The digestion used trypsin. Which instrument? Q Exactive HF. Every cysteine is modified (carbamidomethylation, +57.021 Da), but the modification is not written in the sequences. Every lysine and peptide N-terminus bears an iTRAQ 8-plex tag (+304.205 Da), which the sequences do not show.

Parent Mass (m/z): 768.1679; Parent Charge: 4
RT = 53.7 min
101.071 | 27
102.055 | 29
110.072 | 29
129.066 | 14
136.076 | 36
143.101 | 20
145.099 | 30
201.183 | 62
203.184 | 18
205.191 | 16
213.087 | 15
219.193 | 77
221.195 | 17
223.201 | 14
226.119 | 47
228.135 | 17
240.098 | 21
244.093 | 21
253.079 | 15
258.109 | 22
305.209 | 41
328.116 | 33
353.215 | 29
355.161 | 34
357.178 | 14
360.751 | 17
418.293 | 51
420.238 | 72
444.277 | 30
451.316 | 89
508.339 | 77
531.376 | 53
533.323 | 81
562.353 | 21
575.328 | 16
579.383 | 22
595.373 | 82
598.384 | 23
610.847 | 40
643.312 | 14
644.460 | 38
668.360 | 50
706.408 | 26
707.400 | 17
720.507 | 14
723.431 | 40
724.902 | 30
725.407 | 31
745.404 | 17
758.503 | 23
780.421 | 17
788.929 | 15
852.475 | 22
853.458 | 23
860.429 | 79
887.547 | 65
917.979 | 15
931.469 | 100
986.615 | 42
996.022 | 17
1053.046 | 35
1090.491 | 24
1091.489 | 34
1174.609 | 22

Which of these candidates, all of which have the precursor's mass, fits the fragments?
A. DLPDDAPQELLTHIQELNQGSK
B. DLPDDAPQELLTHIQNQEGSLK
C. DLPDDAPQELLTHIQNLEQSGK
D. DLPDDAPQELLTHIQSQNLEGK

C
Matched b and y ion counts: 9 for A, 8 for B, 12 for C and 8 for D.

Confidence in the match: 0.99
Labelled peaks:
m/z 931.469: b6
m/z 451.316: y1
m/z 595.373: y3
m/z 533.323: b2
m/z 860.429: b5
m/z 508.339: y2
m/z 420.238: b1
m/z 723.431: y4
m/z 1053.046: b16++
m/z 355.161: internal PQE
m/z 328.116: internal PDD
m/z 110.072: imm. H
m/z 353.215: y4-H2O++
m/z 102.055: imm. E
m/z 101.071: imm. Q
m/z 706.408: y4-NH3
m/z 852.475: y5
m/z 996.022: b15++
m/z 745.404: b4
m/z 357.178: internal NLE